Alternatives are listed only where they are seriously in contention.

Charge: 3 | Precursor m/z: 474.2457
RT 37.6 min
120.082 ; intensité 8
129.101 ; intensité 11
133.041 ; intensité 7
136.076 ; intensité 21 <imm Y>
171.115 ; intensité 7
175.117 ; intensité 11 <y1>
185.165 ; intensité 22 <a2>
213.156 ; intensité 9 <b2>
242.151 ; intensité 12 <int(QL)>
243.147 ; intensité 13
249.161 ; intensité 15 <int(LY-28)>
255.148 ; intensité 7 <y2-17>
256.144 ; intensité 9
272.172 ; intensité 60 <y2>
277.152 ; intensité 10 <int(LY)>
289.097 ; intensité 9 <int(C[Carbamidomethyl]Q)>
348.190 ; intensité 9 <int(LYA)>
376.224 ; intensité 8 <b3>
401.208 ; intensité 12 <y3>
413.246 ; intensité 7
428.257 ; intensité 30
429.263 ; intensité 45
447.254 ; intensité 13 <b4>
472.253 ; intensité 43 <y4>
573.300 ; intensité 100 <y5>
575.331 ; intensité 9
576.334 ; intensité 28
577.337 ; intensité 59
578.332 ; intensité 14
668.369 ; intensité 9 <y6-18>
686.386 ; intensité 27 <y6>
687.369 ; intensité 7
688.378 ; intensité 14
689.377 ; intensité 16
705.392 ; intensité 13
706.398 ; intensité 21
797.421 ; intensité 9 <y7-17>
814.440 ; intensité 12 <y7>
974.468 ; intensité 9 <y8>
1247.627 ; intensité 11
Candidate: VLYAC[Carbamidomethyl]QLTAEPR [99%]
Modified residues: carbamidomethylation on C5 | Chemical formula: C62H101N17O19S | Theoretical neutral mass: 1419.7180 Da | Matched intensity: 56% | Cleavages seen: 10 of 11 | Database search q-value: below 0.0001 | Precursor neutral mass: 1419.715 Da | Order not fixed by the main ion series: V1-L2

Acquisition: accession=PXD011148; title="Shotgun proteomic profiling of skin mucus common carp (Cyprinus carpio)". Derived from Cyprinus carpio. The sample: material: skin mucus; treatment: Ichthyophthirius multifiliis exposure by cohabitation; time: 9 days post-exposure; group: exposed 9 days. Protease: trypsin. What were the spectra measured on? TripleTOF 5600.